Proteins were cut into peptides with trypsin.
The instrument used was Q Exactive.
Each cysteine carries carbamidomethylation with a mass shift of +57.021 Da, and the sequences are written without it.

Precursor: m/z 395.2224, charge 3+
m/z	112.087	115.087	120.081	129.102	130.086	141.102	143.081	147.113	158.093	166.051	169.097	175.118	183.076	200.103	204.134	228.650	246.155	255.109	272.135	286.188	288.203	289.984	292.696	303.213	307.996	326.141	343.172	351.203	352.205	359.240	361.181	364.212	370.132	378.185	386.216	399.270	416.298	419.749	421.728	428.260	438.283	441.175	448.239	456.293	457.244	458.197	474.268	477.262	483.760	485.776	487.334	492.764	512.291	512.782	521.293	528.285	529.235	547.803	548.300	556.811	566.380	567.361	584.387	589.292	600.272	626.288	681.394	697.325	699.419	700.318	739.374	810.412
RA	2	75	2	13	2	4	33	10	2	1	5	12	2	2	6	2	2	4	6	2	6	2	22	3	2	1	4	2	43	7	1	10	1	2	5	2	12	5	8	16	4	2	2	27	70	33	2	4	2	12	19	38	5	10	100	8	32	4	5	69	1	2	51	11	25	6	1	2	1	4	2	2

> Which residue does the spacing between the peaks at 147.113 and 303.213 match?
The gap is 156.100, which matches arginine (R), residue mass 156.101.

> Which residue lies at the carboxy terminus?
K, that is, lysine.

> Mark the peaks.
mz,ion
147.113,y(1)
303.213,y(2)
416.298,y(3)
487.334,y(4)
584.387,y(5)
292.696,y(5)^2
699.419,y(6)
428.260,y(7)^2
485.776,y(8)^2
521.293,y(9)^2
556.811,y(10)^2
143.081,b(2)
600.272,b(6)
697.325,b(7)
129.102,y(1)-18
130.086,y(1)-17
286.188,y(2)-17
399.270,y(3)-17
567.361,y(5)-17
419.749,y(7)-17^2
477.262,y(8)-17^2
512.291,y(9)-18^2
512.782,y(9)-17^2
547.803,y(10)-18^2
548.300,y(10)-17^2
115.087,a(2)
141.102,int(PA-28)
169.097,int(PA)
272.135,int(DR)
343.172,int(ADR)
438.283,int(PALR)
458.197,int(ADRD)
112.087,Imm-R-17

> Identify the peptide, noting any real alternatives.
AAADRDPALRK (confidence 99%)

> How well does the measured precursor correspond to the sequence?
Error in ppm: -1.3 (calculated m/z 395.2229).

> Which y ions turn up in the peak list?
y1, y2, y3, y4, y5, y6, y7, y8, y9 and y10.

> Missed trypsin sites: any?
Total missed: 2 (after R5 and R10).